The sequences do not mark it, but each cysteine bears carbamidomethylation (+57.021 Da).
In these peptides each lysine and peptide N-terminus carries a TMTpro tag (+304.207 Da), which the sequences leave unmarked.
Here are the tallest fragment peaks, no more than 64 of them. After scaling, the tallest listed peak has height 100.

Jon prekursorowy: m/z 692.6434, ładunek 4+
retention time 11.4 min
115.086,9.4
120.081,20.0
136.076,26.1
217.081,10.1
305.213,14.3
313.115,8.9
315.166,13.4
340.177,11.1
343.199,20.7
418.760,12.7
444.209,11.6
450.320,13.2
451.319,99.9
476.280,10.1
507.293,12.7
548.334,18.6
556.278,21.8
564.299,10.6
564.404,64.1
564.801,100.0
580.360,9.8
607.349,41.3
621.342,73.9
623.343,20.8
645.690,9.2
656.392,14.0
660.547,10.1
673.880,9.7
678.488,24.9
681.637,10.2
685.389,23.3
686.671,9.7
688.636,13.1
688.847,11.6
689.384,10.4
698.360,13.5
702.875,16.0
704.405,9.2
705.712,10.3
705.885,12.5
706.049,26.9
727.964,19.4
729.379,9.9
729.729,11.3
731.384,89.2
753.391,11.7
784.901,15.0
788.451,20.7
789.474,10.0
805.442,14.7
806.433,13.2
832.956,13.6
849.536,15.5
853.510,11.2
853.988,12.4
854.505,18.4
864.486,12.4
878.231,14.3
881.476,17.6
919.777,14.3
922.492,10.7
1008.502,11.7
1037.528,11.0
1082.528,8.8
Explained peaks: [(451.319, "y1 +K"), (564.404, "y2 +I"), (548.334, "b3 +VGS"), (685.389, "b4 +H"), (343.199, "b4(2+)"), (507.293, "b8(2+)"), (564.801, "b9(2+) +D"), (621.342, "b10(2+) +I"), (702.875, "b11(2+) +Y"), (731.384, "b12(2+) +G"), (1037.528, "b18-17(2+)"), (217.081, "SE internal"), (315.166, "NSL internal"), (444.209, "ENSL internal"), (136.076, "immonium Y"), (305.213, "cleaved tag")]
Best hit: VGSHITGGDIYGIVSENSLIK
Confidence in the match: highly likely, 90%
Alternatives: -
Theoretical neutral mass: 2766.5413 Da | Precursor mass error: +1.2 ppm | Bond coverage: 9 of 20 | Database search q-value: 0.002 | Protein: V-type proton ATPase catalytic subunit A (ATP6V1A, P38606) | Protein's organism: Homo sapiens | Precursor neutral mass: 2766.544 Da

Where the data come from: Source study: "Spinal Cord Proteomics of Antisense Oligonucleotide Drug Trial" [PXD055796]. Material from Homo sapiens was analysed. Sample conditions: run type: fraction series; material: spinal cord tissue; extract: high-pH reversed-phase peptide fraction; fraction: 06. Digestion: trypsin. Fragmentation by HCD; spectra measured on Orbitrap Astral.